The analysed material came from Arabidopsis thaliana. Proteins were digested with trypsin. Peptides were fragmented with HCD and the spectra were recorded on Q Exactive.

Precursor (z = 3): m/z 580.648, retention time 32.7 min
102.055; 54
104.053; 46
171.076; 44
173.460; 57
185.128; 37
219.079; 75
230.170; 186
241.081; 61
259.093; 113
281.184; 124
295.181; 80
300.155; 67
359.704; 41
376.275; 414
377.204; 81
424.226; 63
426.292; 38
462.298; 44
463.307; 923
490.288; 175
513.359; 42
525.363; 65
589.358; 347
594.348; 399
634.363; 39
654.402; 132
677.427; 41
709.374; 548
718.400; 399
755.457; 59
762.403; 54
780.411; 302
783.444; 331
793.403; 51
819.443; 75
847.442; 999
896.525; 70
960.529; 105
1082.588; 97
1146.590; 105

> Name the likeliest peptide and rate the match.
1) [+229.1629]-M[+15.9949]LVEELADMSK[+229.1629] (0.99)

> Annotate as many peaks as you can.
847.442,b(5)
463.307,y(2)
709.374,y(4)
376.275,y(1)
718.400,b(4)
594.348,y(3)
589.358,b(3)
783.444,b(5)-CH4SO
780.411,y(5)
230.170,whole tag
490.288,b(2)
654.402,b(4)-CH4SO
259.093,internal EE
1146.590,b(8)
960.529,b(6)
1082.588,b(8)-CH4SO
377.204,b(1)
819.443,a(5)
219.079,internal MS
896.525,b(6)-CH4SO
300.155,internal LAD
525.363,b(3)-CH4SO
241.081,internal EE-H2O
102.055,imm(E)
762.403,y(5)-H2O
104.053,imm(M)
462.298,a(2)
426.292,b(2)-CH4SO
185.128,internal LA

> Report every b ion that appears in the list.
b1, b2, b3, b4, b5, b6 and b8.

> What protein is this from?
Uncharacterized protein (C24_LOCUS20762, A0A5S9Y0X2), residues 448 to 458; it is shared, with other genes numbering 5.